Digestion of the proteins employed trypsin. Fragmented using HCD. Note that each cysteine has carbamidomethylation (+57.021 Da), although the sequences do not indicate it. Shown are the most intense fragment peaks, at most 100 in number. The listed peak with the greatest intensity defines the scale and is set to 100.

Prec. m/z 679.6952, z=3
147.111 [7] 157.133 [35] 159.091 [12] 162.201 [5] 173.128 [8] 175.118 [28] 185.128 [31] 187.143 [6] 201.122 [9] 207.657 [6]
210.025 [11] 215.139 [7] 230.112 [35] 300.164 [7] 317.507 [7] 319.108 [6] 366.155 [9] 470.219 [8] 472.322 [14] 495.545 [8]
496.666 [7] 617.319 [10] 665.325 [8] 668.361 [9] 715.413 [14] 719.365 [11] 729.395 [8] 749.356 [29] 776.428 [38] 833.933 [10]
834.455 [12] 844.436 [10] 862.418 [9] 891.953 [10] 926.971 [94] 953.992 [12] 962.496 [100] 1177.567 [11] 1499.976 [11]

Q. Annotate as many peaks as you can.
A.
y1+ +R: 175.118
y4+ +LAL: 472.322
y6+ +NE: 715.413
y7+ +E: 844.436
y12++: 776.428
y13++ +D: 833.933
y15++ +AD: 926.971
y16++ +A: 962.496
b2+ +LA: 185.128
y16-NH3++: 953.992
a2+: 157.133

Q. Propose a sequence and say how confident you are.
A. LAADDFRLKYENELALR
Chance of being right: 99%